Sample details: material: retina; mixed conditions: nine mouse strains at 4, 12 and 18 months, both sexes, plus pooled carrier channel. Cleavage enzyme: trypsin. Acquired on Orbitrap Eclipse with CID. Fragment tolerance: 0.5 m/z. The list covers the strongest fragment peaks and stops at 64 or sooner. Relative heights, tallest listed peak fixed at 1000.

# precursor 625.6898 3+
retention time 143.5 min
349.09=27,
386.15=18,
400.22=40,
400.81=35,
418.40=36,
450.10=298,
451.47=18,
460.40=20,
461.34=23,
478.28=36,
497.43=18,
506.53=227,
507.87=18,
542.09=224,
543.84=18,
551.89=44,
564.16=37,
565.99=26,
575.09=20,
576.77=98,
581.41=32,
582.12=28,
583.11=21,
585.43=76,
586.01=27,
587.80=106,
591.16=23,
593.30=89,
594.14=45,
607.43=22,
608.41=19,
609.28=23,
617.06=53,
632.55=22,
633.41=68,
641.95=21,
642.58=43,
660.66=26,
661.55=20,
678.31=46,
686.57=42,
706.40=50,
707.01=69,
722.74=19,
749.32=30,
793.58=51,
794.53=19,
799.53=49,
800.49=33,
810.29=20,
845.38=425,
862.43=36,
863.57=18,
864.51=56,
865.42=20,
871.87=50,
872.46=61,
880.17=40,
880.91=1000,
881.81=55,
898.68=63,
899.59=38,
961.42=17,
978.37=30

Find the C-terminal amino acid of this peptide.
Proline, i.e. P.

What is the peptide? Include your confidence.
(+304.21)-LPNGLVIASLENYAP - 99%

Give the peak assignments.
418.40 -> b1, 450.10 -> b6 2+, 506.53 -> b7 2+, 542.09 -> b8 2+, 576.77 -> b9-H2O 2+, 585.43 -> b9 2+, 593.30 -> y5, 594.14 -> y5 13C, 641.95 -> b10 2+, 686.57 -> b4, 706.40 -> y6, 793.58 -> y7, 794.53 -> y7 13C, 799.53 -> b5, 845.38 -> b13 2+, 864.51 -> y8, 865.42 -> y8 13C, 880.91 -> b14 2+, 898.68 -> b6, 899.59 -> b6 13C

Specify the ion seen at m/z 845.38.
m/z: 845.38 | Ion: b13 2+ | Description: the first 13 residues (LPNGLVIASLENY), charge 2+